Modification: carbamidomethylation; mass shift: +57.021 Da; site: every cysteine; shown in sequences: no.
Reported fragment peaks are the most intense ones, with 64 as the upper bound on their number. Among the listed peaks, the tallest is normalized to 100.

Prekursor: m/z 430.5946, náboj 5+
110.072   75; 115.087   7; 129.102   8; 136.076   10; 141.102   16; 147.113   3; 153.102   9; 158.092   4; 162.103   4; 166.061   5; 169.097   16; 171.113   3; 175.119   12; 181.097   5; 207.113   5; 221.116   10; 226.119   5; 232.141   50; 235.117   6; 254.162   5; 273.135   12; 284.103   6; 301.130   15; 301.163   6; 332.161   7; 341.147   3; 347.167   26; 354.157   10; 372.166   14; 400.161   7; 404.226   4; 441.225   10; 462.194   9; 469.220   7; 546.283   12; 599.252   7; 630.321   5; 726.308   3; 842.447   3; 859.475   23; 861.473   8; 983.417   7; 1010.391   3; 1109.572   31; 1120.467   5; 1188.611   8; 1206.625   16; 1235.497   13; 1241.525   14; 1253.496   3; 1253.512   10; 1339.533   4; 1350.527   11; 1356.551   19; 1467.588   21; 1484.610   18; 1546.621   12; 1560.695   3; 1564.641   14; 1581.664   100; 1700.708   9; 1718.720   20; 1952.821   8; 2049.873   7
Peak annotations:
| m/z | ion |
|---|---|
| 175.119 | y1 +R |
| 232.141 | y2 +G |
| 347.167 | y3 +N(deam) |
| 462.194 | y4 +D |
| 599.252 | y5 +H |
| 1241.525 | y10 |
| 1356.551 | y11 +D |
| 1484.610 | y12 +Q |
| 1581.664 | y13 +P |
| 1718.720 | y14 +H |
| 1952.821 | y16 +AY |
| 2049.873 | y17 +P |
| 158.092 | y1-NH3 |
| 1339.533 | y11-NH3 |
| 1467.588 | y12-NH3 |
| 1564.641 | y13-NH3 |
| 1700.708 | y14-H2O |
| 141.102 | internal PA-CO |
| 169.097 | internal PA |
| 226.119 | internal PQ |
| 235.117 | internal HP |
| 273.135 | internal YH-CO |
| 301.130 | internal YH |
| 332.161 | internal PAY |
| 341.147 | internal PQD |
| 372.166 | internal AYH |
| 469.220 | internal PAYH |
| 110.072 | Imm-H |
| 136.076 | Imm-Y |
Peptide matches:
  VPAYHPQDNNREEHDN(deam)GR [99%]
Mods: deamidation on N16; Elemental formula: C88H129N31O33; Precursor error: -0.1 ppm; Explained intensity: 65%; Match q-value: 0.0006; Neutral mass: 2147.937 Da

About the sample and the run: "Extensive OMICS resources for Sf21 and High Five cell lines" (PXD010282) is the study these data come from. The study covers Spodoptera frugiperda and Trichoplusia ni. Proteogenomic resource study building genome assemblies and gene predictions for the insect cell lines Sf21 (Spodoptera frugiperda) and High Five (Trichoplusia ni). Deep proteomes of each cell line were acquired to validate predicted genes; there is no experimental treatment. Recorded for this sample: strain: Sf21; material: cells; extract: tryptic peptides, high pH reversed-phase prefractionated; method: MaxQuant Andromeda peak list, HCD FTMS. The digestion used trypsin. Note that fragments of known charge are reported as if singly charged.